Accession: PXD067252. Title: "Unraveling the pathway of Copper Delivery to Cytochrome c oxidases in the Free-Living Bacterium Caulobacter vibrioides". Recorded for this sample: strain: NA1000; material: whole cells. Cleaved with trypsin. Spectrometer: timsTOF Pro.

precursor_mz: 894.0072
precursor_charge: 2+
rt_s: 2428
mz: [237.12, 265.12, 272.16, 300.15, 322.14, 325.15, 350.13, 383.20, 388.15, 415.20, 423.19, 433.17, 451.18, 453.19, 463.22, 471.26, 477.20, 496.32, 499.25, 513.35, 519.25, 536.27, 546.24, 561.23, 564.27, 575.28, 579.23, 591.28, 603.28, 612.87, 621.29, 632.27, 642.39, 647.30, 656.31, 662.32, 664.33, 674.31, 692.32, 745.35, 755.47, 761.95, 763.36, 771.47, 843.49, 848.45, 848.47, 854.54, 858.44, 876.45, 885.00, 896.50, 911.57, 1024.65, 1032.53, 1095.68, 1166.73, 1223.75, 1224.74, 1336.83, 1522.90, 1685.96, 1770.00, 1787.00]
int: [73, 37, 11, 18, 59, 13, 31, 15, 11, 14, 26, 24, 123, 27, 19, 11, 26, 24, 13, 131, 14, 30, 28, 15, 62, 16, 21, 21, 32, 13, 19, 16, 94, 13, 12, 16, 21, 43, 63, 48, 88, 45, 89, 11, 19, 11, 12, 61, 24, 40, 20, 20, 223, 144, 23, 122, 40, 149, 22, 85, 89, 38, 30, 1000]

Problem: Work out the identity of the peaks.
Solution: 513.35 = y4, 642.39 = y5 +E, 755.47 = y6 +I, 854.54 = y7 +V, 911.57 = y8 +G, 1024.65 = y9 +L, 1095.68 = y10 +A, 1166.73 = y11 +A, 1223.75 = y12 +G, 1336.83 = y13 +I, 1522.90 = y15 +GE, 761.95 = y15^2, 1685.96 = y16 +Y, 843.49 = y16^2, 265.12 = b2 +TY, 322.14 = b3 +G, 451.18 = b4 +E, 564.27 = b5 +I, 621.29 = b6 +G, 692.32 = b7 +A, 763.36 = b8 +A, 876.45 = b9 +L, 1032.53 = b11 +GV, 496.32 = y4-17, 433.17 = b4-18, 603.28 = b6-18, 674.31 = b7-18, 745.35 = b8-18, 858.44 = b9-18, 237.12 = a2, 423.19 = a4, 536.27 = a5, 664.33 = a7, 848.45 = a9, 885.00 = p-18^2, 1787.00 = p, 350.13 = internal-YGE, 463.22 = internal-YGEI

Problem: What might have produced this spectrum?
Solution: TYGEIGAALGVIEPLKR
Probability: 0.99

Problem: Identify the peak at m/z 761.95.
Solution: m/z 761.95 is identified as y15^2, representing the last 15 residues (GEIGAALGVIEPLKR), charge 2+.

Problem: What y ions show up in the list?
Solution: y4, y5, y6, y7, y8, y9, y10, y11, y12, y13, y15 and y16.